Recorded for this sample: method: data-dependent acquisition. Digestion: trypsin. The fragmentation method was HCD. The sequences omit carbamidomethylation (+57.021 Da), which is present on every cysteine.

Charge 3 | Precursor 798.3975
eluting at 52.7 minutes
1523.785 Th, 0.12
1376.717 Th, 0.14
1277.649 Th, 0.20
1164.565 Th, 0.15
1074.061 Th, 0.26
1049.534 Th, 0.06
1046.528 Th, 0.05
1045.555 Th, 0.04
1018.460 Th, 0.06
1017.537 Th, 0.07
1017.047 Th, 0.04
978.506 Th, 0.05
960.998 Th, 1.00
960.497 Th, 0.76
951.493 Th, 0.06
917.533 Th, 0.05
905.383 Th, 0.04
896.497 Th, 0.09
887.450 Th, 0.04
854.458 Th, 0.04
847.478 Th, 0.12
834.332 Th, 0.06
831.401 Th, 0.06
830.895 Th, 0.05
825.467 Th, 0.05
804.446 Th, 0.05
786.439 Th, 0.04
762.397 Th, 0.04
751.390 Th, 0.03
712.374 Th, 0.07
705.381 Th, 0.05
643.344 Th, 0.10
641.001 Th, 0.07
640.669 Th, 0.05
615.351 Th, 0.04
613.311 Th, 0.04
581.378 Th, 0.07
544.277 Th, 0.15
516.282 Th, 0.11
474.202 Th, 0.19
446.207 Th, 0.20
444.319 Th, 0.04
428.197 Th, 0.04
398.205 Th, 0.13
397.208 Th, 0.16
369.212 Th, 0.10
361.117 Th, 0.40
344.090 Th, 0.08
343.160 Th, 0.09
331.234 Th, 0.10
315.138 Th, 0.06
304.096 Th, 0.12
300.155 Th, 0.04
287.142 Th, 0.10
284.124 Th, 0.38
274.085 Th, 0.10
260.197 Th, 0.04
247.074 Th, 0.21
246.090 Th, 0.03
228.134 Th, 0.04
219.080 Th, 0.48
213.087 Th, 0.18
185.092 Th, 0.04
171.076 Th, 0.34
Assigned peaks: 260.197 y2 +IK, 331.234 y3 +A, 444.319 y4 +I, 581.378 y5 +H, 978.506 y8 +DH[Oxidation]E, 1049.534 y9 +A, 1164.565 y10 +D, 1277.649 y11 +I, 1376.717 y12 +V, 1523.785 y13 +F, 762.397 y13++, 854.458 y15++ +AL, 960.497 y17++ +PD, 1017.047 y18++ +L, 1045.555 y19++ +G, 1074.061 y20++ +G, 247.074 b2 +DM, 304.096 b3 +G, 361.117 b4 +G, 474.202 b5 +L, 951.493 y17-H2O++, 219.080 a2, 446.207 a5, 185.092 internal-PD-CO, 213.087 internal-PD, 228.134 internal-GGL, 246.090 internal-MGG, 284.124 internal-PDA, 300.155 internal-DAL, 397.208 internal-LPDA, 544.277 internal-PDALF, 643.344 internal-PDALFV, 960.998 y17++ M+1
Assignment: DMGGLPDALFVIDADH[Oxidation]EHIAIK
Match probability: 0.25
Neutral mass: 2392.171 Da